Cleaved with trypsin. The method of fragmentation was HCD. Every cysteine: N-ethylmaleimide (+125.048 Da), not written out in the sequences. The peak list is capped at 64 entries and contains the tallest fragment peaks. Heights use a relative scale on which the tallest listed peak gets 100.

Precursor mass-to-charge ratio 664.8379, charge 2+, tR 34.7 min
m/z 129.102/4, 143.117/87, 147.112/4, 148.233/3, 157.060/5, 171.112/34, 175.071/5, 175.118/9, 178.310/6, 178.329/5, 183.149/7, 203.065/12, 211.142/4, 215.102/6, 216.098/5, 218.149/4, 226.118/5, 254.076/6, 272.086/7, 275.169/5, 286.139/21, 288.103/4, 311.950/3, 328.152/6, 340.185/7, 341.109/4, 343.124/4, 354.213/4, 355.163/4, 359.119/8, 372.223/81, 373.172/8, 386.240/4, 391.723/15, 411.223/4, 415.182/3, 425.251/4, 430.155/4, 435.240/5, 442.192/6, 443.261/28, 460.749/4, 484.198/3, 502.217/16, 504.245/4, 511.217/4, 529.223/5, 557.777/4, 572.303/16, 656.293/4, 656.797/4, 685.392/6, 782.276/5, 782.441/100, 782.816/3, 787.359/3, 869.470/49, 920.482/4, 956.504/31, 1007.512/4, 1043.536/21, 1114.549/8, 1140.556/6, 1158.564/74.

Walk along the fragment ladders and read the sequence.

The precursor at m/z 664.8379, charge 2+, has a neutral mass of 1327.661 Da.

From the C-terminus, the y series, with water plus one proton (19.018) as its origin:
y1 147.112: +128.094 = K
y2 218.149: +71.037 = A
y3 275.169: +57.020 = G
y4 372.223: +97.054 = P
y5 443.261: +71.038 = A
y6 572.303: +129.042 = E
y7 685.392: +113.089 = L/I
y8 782.441: +97.049 = P
y9 869.470: +87.029 = S
y10 956.504: +87.034 = S
y11 1043.536: +87.032 = S
y12 1158.564: +115.028 = D
How far from the last y ion to MH+? 170.10 = a gap consistent with A + V, or G + L/I

From the N-terminus, the b series, with one proton (1.007) as its origin:
b2 171.112: +170.105 = a gap consistent with A + V, or G + L/I
b3 286.139: +115.027 = D
b4 373.172: +87.033 = S

Result: [170.105]DSSSPLEAPGAK, incomplete where a mass is shown. Read L as L or I.

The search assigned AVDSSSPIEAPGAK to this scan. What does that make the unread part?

AV accounts for the 170.105 gap (calc. 170.106).
Its calculated mass is 1327.662 Da, and the precursor gives 1327.661.

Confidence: confident
Identified fragments: 129.10 y1-H2O, 143.12 a2, 147.11 y1, 157.06 internal SS-H2O, 171.11 b2, 175.07 internal SS, 183.15 internal PI-CO, 203.07 internal DS, 211.14 internal PI, 215.10 internal VD, 218.15 y2, 226.12 internal APG, 275.17 y3, 286.14 b3, 340.19 internal PIE, 354.21 y4-H2O, 355.16 b4-H2O, 372.22 y4, 373.17 b4, 391.72 y8++, 411.22 internal PIEA, 435.24 y9++, 442.19 b5-H2O, 443.26 y5, 529.22 b6-H2O, 572.30 y6, 685.39 y7, 782.44 y8, 869.47 y9, 956.50 y10, 1043.54 y11, 1140.56 y12-H2O, 1158.56 y12